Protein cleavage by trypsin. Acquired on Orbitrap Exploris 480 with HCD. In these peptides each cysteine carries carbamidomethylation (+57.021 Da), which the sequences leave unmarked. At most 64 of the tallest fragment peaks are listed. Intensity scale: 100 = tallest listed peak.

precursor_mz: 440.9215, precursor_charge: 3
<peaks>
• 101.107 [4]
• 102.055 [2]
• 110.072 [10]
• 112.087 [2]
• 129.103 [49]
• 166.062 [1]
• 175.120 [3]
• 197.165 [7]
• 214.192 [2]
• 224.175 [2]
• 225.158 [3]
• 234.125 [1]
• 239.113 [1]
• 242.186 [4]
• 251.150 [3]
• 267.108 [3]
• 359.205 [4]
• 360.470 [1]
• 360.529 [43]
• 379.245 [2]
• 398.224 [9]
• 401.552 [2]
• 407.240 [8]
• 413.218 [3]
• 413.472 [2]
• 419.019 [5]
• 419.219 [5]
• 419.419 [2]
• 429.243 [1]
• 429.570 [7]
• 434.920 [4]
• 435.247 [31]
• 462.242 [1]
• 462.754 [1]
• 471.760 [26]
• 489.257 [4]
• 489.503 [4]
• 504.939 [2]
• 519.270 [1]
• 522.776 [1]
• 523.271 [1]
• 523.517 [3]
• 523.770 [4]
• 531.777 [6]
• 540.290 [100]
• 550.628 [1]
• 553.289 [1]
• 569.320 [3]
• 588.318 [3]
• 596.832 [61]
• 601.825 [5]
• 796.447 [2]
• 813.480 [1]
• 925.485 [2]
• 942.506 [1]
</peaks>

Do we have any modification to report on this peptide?
None.

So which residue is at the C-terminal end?
Arginine, written R.

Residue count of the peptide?
11 amino acid residues.

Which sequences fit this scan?
KLHENIARPSR
Posterior probability: 99%

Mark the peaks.
y1 175.120; y3 359.205; y7(2+) 407.240; y8 942.506; y8(2+) 471.760; y9(2+) 540.290; y9(3+) 360.529; y10(2+) 596.832; y10(3+) 398.224; b2 242.186; b3 379.245; y5-NH3 569.320; y7-NH3 796.447; y8-NH3 925.485; y8-H2O(2+) 462.754; y9-NH3(2+) 531.777; y10-NH3(2+) 588.318; b2-H2O 224.175; b2-NH3 225.158; a1 101.107; a2 214.192; parent-H2O(3+) 434.920; parent-NH3(3+) 435.247; internal HE-CO 239.113; internal LH 251.150; internal HE 267.108; imm. E 102.055; imm. H 110.072; imm. R-NH3 112.087